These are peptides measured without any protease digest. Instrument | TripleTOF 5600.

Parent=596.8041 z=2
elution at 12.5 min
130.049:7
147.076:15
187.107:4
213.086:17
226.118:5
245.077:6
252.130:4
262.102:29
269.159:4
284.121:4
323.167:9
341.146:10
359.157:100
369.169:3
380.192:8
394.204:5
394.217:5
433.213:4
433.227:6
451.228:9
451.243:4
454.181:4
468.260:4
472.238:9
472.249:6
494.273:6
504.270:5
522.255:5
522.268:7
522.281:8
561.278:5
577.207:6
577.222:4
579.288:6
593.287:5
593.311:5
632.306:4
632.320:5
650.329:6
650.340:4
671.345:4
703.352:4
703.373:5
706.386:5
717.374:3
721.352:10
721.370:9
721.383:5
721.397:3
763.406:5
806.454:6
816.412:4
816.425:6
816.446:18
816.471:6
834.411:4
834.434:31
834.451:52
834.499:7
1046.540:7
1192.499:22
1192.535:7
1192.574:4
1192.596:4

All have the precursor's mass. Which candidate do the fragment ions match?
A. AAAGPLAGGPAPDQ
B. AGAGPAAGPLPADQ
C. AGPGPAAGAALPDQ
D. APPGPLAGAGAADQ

Candidate C. b and y ions matched in the spectrum: 6 for A, 5 for B, 14 for C and 4 for D.

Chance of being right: 99%
Labelled peaks:
130.049,y1-NH3
147.076,y1
213.086,internal PD
226.118,b3
245.077,y2-NH3
262.102,y2
341.146,y3-H2O
359.157,y3
380.192,b5
433.213,b6-H2O
451.228,b6
472.238,y4
494.273,a7
522.268,b7
561.278,b8-H2O
579.288,b8
632.320,b9-H2O
650.329,b9
671.345,y7
703.352,b10-H2O
721.370,b10
806.454,a11
816.446,b11-H2O
834.451,b11
1046.540,b13
1192.596,parent